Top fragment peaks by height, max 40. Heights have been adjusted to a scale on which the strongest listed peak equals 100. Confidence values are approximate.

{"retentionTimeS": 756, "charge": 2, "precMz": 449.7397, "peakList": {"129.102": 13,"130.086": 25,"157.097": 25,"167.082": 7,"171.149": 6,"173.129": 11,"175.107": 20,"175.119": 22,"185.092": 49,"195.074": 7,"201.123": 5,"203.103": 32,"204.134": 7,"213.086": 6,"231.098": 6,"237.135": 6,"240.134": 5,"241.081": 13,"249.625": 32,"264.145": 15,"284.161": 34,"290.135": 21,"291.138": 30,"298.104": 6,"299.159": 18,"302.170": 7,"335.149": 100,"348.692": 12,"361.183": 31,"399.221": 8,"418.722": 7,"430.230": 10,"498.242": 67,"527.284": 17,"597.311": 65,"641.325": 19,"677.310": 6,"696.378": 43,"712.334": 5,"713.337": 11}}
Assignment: TTVVHGER
Assignment confidence: 0.99
Monoisotopic mass: 897.4668 Da | Precursor mass error: -2.2 ppm | Protein: Ankyrin 2 (ANK2, A0AAA9T728) | Position in protein: 4058-4065 | Species: Bos taurus | Precursor neutral mass: 897.465 Da | Order not shown by the fragments: G6-E7
Fragment ions:
173.13: internal TV-CO
175.11: a2+
175.12: y1+
185.09: b2-H2O+
201.12: internal TV
203.10: b2+
237.14: internal VH
249.63: y4++
284.16: b3-H2O+
299.16: y5++
302.17: b3+
348.69: y6++
361.18: y3+
399.22: y7++
498.24: y4+
597.31: y5+
696.38: y6+

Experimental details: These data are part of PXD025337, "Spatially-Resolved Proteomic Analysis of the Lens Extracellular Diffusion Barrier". In terms of species, the sample is from Bos taurus. The sample: material: lens cortex (laser capture microdissected). Peptides were generated by digestion with trypsin. Fragmentation: HCD; instrument: Q Exactive Plus.